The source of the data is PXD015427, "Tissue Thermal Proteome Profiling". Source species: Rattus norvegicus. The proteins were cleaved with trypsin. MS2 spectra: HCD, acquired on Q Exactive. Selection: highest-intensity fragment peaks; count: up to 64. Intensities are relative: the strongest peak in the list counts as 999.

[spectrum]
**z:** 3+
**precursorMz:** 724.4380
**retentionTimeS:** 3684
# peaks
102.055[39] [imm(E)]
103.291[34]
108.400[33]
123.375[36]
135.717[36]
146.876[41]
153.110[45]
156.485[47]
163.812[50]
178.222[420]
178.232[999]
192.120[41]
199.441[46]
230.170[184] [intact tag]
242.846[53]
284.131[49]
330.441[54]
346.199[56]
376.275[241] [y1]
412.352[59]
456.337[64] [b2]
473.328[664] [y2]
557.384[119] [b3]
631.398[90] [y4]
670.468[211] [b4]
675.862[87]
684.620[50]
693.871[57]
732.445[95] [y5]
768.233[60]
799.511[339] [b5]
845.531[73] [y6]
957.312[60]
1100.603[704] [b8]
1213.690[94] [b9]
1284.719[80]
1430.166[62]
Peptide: (tmt)-IITLEEGDLILTGTPK(tmt)
Probability correct: 99%
Alternatives: -
PTMs: a TMT 6/10/11-plex tag on the N-terminus and a TMT 6/10/11-plex tag on K16; Chemical formula: C93[13C]8H173N19[15N]2O30; Calculated monoisotopic mass: 2170.2866 Da; Error: +2.5 ppm; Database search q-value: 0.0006; Source protein: Oxaloacetate tautomerase FAHD1, mitochondrial (Fahd1, Q6AYQ8); Protein's organism: Rattus norvegicus